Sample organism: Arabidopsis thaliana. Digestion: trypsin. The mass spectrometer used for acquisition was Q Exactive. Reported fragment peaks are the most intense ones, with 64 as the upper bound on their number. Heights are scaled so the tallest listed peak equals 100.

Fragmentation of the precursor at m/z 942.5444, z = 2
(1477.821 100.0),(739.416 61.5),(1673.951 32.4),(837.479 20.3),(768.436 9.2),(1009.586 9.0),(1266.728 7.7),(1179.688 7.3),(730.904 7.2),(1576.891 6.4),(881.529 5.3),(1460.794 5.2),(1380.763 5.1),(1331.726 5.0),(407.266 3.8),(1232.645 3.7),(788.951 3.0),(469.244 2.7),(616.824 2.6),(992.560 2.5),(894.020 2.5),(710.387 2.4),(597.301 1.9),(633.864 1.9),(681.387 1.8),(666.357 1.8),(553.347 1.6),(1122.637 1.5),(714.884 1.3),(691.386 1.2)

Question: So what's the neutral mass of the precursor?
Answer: The expression (m/z − 1.00728) × 2 evaluates to 1883.074 Da.

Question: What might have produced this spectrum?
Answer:
- PIPVPNSGIQISQLGHVK (very high, 99%)

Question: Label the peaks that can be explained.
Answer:
- y14, 1477.821
- y14++, 739.416
- y16, 1673.951
- y16++, 837.479
- y7, 768.436
- y9, 1009.586
- y12, 1266.728
- y11, 1179.688
- y14-NH3++, 730.904
- y15, 1576.891
- y8, 881.529
- y14-NH3, 1460.794
- y13, 1380.763
- b13, 1331.726
- b4, 407.266
- y15++, 788.951
- internal PNSGI, 469.244
- y9-NH3, 992.560
- y17++, 894.020
- internal PNSGIQ, 597.301
- y12++, 633.864
- y5, 553.347

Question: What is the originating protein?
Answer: Chloroplast stem-loop binding protein of 41 kDa b, chloroplastic (CSP41B, Q9SA52), residues 234 to 251 (other genes whose proteins hold it: 1).

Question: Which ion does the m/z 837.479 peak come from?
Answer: The signal at m/z 837.479 corresponds to y16++, namely the last 16 residues (PVPNSGIQISQLGHVK), charge 2+.

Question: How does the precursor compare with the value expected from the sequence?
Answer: The calculated value is m/z 942.5387, and the resulting error is +6.0 ppm.

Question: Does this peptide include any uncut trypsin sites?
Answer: No site was missed.